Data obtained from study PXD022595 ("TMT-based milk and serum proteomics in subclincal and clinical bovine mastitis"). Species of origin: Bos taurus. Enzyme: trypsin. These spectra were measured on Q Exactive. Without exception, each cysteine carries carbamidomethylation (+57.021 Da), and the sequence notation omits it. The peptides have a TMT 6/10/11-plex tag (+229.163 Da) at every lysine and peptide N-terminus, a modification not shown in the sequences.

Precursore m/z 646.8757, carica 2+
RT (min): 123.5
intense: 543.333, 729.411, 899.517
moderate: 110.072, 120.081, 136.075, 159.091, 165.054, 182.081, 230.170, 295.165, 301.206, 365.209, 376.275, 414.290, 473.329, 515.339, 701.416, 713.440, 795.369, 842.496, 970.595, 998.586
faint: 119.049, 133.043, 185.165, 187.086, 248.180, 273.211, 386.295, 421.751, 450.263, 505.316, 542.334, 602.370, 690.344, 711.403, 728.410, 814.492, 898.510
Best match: ALEWLGVIY (prob. 0.99)
Calculated mass: 1291.7379 Da
Intensity explained: 78%
Cleavages seen: 8 of 8
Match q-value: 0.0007
Peak annotations:
899.517,b6
543.333,b3
729.411,b4
842.496,b5
230.170,cleaved tag
136.075,Imm-Y
998.586,b7
414.290,b2
182.081,y1
295.165,y2
159.091,Imm-W
301.206,b1
701.416,a4
970.595,a7
515.339,a3
273.211,a1
386.295,a2
711.403,b4-H2O